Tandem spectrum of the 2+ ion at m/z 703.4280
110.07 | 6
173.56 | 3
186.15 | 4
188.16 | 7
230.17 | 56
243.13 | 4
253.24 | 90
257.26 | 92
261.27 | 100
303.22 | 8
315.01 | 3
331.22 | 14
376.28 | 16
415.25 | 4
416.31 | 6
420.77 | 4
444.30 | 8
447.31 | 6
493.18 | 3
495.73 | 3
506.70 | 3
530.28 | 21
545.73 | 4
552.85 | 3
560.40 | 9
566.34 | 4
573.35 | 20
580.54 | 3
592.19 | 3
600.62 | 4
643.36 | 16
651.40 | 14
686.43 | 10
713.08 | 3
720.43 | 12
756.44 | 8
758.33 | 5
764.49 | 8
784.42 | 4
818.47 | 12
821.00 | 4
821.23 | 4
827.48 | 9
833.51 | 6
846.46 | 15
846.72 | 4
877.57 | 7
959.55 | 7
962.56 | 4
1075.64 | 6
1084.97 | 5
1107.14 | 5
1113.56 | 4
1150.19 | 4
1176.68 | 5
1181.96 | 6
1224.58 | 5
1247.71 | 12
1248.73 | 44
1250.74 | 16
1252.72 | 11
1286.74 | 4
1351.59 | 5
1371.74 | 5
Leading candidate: [TMT6plex]-TLELC[Carbamidomethyl]IAK[TMT6plex]
Confidence in the match: 99%
Also possible: none close
Chemical formula: C57[13C]8H114N12[15N]2O17S
Theoretical neutral mass: 1404.8416 Da
From protein: Tripeptidyl-peptidase 2 (MGAL_10B047648, A0A8B6H8W7)
Order not fixed by the main ion series: none
Identified fragments: 376.28 y1 +K[TMT6plex], 447.31 y2 +A, 560.40 y3 +I, 720.43 y4 +C[Carbamidomethyl], 833.51 y5 +L, 962.56 y6 +E, 1075.64 y7 +L, 331.22 b1 +[TMT6plex]-T, 444.30 b2 +L, 573.35 b3 +E, 686.43 b4 +L, 846.46 b5 +C[Carbamidomethyl], 959.55 b6 +I, 303.22 a1, 416.31 a2, 818.47 a5, 230.17 tag ion

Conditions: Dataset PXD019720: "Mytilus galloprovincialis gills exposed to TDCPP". Origin (species): Mytilus galloprovincialis. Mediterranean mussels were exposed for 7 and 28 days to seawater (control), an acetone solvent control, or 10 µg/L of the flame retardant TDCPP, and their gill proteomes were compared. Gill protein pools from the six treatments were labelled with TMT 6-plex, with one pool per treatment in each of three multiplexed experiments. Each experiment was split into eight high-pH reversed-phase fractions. Experimental condition: run type: fraction series; material: gills; mixed conditions: control, solvent control (acetone) and TDCPP 10 µg/L at 7 and 28 days; extract: high pH reversed-phase peptide fraction; fraction: fraction 6. The digesting enzyme was trypsin. Data acquired on LTQ Orbitrap Elite.